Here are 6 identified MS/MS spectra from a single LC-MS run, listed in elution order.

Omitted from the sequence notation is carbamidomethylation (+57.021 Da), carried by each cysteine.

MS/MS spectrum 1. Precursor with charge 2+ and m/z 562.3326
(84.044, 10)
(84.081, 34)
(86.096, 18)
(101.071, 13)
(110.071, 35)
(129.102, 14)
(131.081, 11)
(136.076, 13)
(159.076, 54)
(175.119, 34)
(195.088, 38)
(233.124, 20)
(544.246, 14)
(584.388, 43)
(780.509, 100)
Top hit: SAGQPVPALKR
Confidence: fairly high, 90%
Other candidates: n/a
Calculated mass: 1122.6509 Da
Precursor mass error: -0.3 ppm
Intensity explained: 70%
Bond coverage: 4 of 10
Taxon: Caenorhabditis elegans
Labelled peaks: 175.119 -> y1 | 584.388 -> y5 | 780.509 -> y7 | 159.076 -> b2 | 131.081 -> a2 | 84.044 -> immonium Q-NH3 | 84.081 -> immonium K-NH3 | 86.096 -> immonium L/I | 101.071 -> immonium Q

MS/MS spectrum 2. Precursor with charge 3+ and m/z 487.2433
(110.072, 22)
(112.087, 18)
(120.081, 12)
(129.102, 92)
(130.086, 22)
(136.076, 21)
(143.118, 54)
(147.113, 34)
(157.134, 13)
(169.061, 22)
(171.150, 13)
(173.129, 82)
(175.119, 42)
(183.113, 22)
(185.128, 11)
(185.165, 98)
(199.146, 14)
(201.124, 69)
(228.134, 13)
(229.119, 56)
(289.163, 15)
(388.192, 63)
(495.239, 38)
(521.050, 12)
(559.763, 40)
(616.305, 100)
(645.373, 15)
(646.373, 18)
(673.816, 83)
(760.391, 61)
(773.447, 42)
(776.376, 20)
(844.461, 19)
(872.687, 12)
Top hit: IDLEVDSNRENR
Confidence: high, 99%
Other candidates: n/a
Calculated mass: 1458.7063 Da
Precursor mass error: +1.2 ppm
Intensity explained: 41%
Bond coverage: 7 of 11
Taxon: Caenorhabditis elegans
Labelled peaks: 175.119 -> y1 | 289.163 -> y2 | 388.192 -> y6++ | 495.239 -> y8++ | 559.763 -> y9++ | 616.305 -> y10++ | 673.816 -> y11++ | 229.119 -> b2 | 201.124 -> a2 | 112.087 -> immonium R-NH3

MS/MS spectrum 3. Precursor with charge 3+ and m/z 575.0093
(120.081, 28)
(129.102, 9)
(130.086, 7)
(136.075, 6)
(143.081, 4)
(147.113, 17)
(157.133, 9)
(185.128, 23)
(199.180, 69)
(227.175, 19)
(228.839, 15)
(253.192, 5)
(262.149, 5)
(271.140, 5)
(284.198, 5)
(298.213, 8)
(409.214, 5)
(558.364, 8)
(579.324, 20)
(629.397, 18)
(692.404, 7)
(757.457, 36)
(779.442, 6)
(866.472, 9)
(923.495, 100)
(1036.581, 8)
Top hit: IAIIGSGPSGLGAAAQLVK
Confidence: fairly high, 90%
Other candidates: n/a
Calculated mass: 1722.0040 Da
Precursor mass error: +1.2 ppm
Intensity explained: 32%
Bond coverage: 6 of 18
Taxon: Caenorhabditis elegans
Labelled peaks: 147.113 -> y1 | 558.364 -> y5 | 629.397 -> y6 | 757.457 -> y8 | 185.128 -> b2 | 298.213 -> b3 | 129.102 -> y1-H2O | 130.086 -> y1-NH3 | 157.133 -> a2 | 271.140 -> int. AAQ | 284.198 -> int. IIG

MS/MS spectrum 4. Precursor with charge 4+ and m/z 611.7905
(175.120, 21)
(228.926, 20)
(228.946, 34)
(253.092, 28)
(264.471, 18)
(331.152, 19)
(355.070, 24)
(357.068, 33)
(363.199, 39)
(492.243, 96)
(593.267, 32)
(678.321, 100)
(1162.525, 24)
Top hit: HDTGLSLDDISKYSAYWESTR
Confidence: fairly high, 90%
Other candidates: n/a
Calculated mass: 2443.1292 Da
Precursor mass error: +1.5 ppm
Intensity explained: 74%
Bond coverage: 6 of 20
Taxon: Caenorhabditis elegans
Labelled peaks: 175.120 -> y1 | 363.199 -> y3 | 492.243 -> y4 | 678.321 -> y5 | 1162.525 -> y9 | 253.092 -> b2 | 331.152 -> y5-NH3++ | 593.267 -> b6-H2O

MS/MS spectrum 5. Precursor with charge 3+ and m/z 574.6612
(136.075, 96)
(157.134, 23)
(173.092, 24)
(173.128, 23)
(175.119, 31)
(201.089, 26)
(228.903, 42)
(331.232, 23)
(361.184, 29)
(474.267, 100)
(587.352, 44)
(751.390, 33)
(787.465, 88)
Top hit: VVHFGPNLASLLIADR
Confidence: fairly high, 90%
Other candidates: n/a
Calculated mass: 1720.9624 Da
Precursor mass error: -0.4 ppm
Intensity explained: 56%
Bond coverage: 6 of 15
Taxon: Caenorhabditis elegans
Labelled peaks: 175.119 -> y1 | 361.184 -> y3 | 474.267 -> y4 | 587.352 -> y5 | 787.465 -> y7 | 751.390 -> b7

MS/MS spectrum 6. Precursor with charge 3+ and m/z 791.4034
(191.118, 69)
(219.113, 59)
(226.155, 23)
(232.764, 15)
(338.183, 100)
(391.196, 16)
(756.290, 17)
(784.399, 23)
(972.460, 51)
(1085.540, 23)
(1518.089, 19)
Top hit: AFATLDDPKLNTLGMAIFDYR
Confidence: fairly high, 90%
Other candidates: n/a
Calculated mass: 2371.1882 Da
Precursor mass error: +0.1 ppm
Intensity explained: 88%
Bond coverage: 6 of 20
Taxon: Caenorhabditis elegans
Labelled peaks: 338.183 -> y2 | 784.399 -> y6 | 972.460 -> y8 | 1085.540 -> y9 | 219.113 -> b2 | 391.196 -> b4 | 191.118 -> a2 | 226.155 -> int. PK

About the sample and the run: This sample is of Caenorhabditis elegans origin. The study asks how C. elegans encodes a learned salt concentration, and seeks neuronal targets of the kinase PKC-1. Neuron-specific proteins were biotinylated by pan-neuronal TurboID and enriched with streptavidin. Total and phosphopeptide profiles were then compared between pkc-1 loss-of-function mutants and worms expressing gain-of-function pkc-1 pan-neuronally, in triplicate. Recorded for this sample: material: whole animals, neuronal proteins labelled by TurboID; genotype: pan-neuronal pkc-1(A160E) gain of function; pan-neuronal TurboID; time: young adult; extract: streptavidin-enriched proteins, total peptides. Cleaved with trypsin. The fragmentation method was HCD, and the measurements were made on Q Exactive HF.